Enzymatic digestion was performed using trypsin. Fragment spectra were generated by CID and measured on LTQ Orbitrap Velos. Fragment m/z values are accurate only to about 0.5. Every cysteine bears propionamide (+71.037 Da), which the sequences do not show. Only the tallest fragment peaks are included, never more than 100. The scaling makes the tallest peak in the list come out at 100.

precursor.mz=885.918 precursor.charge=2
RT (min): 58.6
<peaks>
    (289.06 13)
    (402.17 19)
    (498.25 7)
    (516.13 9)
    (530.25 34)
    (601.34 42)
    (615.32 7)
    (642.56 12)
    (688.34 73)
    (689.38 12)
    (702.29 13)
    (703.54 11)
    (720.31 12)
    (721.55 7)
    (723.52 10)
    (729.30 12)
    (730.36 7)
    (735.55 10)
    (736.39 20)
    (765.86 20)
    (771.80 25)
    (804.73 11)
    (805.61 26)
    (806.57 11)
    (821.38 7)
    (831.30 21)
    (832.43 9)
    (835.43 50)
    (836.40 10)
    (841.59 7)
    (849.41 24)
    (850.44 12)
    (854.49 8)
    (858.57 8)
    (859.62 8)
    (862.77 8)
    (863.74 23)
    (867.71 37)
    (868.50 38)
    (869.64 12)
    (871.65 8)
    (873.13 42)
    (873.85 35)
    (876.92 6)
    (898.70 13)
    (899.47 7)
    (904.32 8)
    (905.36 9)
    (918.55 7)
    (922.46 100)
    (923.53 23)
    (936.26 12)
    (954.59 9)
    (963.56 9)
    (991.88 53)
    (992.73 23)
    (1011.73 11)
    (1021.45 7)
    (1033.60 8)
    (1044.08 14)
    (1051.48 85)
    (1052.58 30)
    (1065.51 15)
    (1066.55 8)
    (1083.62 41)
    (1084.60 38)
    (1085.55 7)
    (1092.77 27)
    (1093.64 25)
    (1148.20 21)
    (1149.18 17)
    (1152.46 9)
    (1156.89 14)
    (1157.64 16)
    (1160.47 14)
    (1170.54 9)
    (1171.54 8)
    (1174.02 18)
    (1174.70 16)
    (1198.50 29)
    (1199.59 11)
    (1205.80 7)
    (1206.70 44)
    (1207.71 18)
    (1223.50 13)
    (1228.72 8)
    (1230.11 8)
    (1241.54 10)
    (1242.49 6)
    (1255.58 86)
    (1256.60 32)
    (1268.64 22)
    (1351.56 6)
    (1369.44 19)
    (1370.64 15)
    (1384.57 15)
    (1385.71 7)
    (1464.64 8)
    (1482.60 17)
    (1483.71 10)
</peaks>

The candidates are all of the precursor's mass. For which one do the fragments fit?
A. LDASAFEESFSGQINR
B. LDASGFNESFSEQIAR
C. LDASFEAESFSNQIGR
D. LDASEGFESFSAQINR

Candidate D. b and y ions matched in the spectrum: 11 for A, 6 for B, 5 for C and 22 for D.

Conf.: very high, 99%
Assignments: 289.06 = y2 | 402.17 = y3 | 498.25 = b5-H2O | 516.13 = b5 | 530.25 = y4 | 601.34 = y5 | 688.34 = y6 | 689.38 = y6 isotope | 702.29 = b7-H2O | 720.31 = b7 | 736.39 = y13 2+ | 771.80 = y14 2+ | 821.38 = a8 | 831.30 = b8-H2O | 832.43 = b8-H2O isotope | 835.43 = y7 | 836.40 = y7 isotope | 849.41 = b8 | 850.44 = b8 isotope | 876.92 = p-H2O 2+ | 922.46 = y8 | 923.53 = y8 isotope | 936.26 = b9 | 1051.48 = y9 | 1052.58 = y9 isotope | 1065.51 = b10-H2O | 1066.55 = b10-H2O isotope | 1152.46 = b11-H2O | 1170.54 = b11 | 1171.54 = b11 isotope | 1198.50 = y10 | 1199.59 = y10 isotope | 1223.50 = b12-H2O | 1241.54 = b12 | 1242.49 = b12 isotope | 1255.58 = y11 | 1256.60 = y11 isotope | 1351.56 = b13-H2O | 1369.44 = b13 | 1384.57 = y12 | 1385.71 = y12 isotope | 1464.64 = b14-H2O | 1482.60 = b14 | 1483.71 = b14 isotope